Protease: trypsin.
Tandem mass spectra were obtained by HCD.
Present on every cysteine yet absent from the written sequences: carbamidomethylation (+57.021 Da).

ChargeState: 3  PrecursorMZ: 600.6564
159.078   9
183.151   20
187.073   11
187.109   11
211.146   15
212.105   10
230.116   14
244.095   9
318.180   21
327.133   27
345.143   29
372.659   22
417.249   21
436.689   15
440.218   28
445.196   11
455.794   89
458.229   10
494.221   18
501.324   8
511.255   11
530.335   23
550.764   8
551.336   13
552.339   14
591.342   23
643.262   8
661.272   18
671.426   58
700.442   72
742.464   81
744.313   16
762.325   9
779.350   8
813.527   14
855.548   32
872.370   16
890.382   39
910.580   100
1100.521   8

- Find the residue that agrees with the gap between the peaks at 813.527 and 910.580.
  The observed gap, 97.053, agrees with the residue mass of proline (P), 97.053.

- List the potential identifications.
  VSEESETQPLVALVGNK [99%]

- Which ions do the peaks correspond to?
  910.580 = y9, 455.794 = y9^2, 700.442 = y7, 890.382 = b8, 530.335 = y5, 318.180 = y3, 417.249 = y4, 183.151 = internal-PL-28, 661.272 = b6, 744.313 = b7-18, 872.370 = b8-18, 211.146 = internal-PL, 230.116 = internal-TQ, 813.527 = y8, 187.109 = b2, 445.196 = b4, 212.105 = internal-TQ-18, 762.325 = b7, 643.262 = b6-18, 1100.521 = b10

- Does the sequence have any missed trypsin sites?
  No.

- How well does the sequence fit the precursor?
  From the calculated m/z, 600.6510, an error of +8.9 ppm follows.